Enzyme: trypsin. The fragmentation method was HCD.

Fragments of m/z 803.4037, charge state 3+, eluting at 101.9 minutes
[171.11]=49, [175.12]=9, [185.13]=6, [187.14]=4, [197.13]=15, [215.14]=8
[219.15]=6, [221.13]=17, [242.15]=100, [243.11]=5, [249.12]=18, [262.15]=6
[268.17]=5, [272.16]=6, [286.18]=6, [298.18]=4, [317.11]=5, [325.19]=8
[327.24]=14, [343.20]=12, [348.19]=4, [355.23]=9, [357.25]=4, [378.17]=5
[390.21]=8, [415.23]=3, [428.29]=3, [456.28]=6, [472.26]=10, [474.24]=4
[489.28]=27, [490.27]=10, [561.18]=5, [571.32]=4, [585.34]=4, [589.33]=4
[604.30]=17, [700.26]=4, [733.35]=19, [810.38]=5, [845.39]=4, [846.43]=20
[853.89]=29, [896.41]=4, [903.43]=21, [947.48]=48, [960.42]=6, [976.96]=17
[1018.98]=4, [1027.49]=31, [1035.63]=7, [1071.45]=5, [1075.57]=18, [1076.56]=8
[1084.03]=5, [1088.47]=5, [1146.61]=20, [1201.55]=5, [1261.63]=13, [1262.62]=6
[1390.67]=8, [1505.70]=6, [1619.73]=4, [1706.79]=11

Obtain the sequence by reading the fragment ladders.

From precursor m/z 803.4037 and charge 3+, the neutral mass comes to 2407.189 Da.

In the y series, reading runs from the C-terminus and begins at water plus a proton (19.018):
y1 175.12: +156.10 = R
y2 262.15: +87.03 = S
y3 390.21: +128.06 = Q
y4 489.28: +99.07 = V
y5 604.30: +115.02 = D
y6 733.35: +129.05 = E
y7 846.43: +113.08 = L/I
y8 947.48: +101.05 = T
y9 1075.57: +128.09 = K
y10 1146.61: +71.04 = A
y11 1261.63: +115.02 = D
y12 1390.67: +129.04 = E
y13 1505.70: +115.03 = D
y15 1706.79: +201.09 = a gap that fits N + S (order open)
Intact peptide (MH+) less the final y ion: 701.41 = a gap of unknown composition

b series, reading in from the N-terminus, initial value a proton (1.007):
b2 171.11: +170.10 = a gap that fits A + V, or G + L/I (order open)
b3 242.15: +71.04 = A
b4 355.23: +113.08 = L/I
b5 456.28: +101.05 = T

From b 456.28, y 1706.79 and the neutral mass: 246.13 = a gap that fits F + V (order open)

Putting the steps together: [170.10]ALT[246.13][201.09]DEDAKTLEDVQSR. This is not a full sequence. Leu and Ile weigh the same, so both are written L.

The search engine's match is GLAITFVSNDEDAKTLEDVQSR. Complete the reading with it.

170.10 Da is GL, whose residues add up to 170.106.
246.13 Da is FV, whose residues add up to 246.137.
201.09 Da is SN, whose residues add up to 201.075.
The peptide's calculated mass is 2407.187 Da.

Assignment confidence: very high
Labelled peaks:
mz,ion
175.12,y1
262.15,y2
390.21,y3
489.28,y4
604.30,y5
733.35,y6
846.43,y7
947.48,y8
474.24,y8²⁺
1075.57,y9
1146.61,y10
1261.63,y11
1390.67,y12
1505.70,y13
810.38,y14²⁺
1706.79,y15
853.89,y15²⁺
903.43,y16²⁺
976.96,y17²⁺
1027.49,y18²⁺
1084.03,y19²⁺
171.11,b2
242.15,b3
355.23,b4
456.28,b5
472.26,y4-NH3
845.39,y15-NH3²⁺
1018.98,y18-NH3²⁺
585.34,b6-H2O
327.24,a4
428.29,a5
185.13,int. LA
187.14,int. IT-CO
197.13,int. IT-H2O
215.14,int. IT
221.13,int. TF-CO
249.12,int. TF
268.17,int. AIT-H2O
286.18,int. AIT
317.11,int. SND
348.19,int. TFV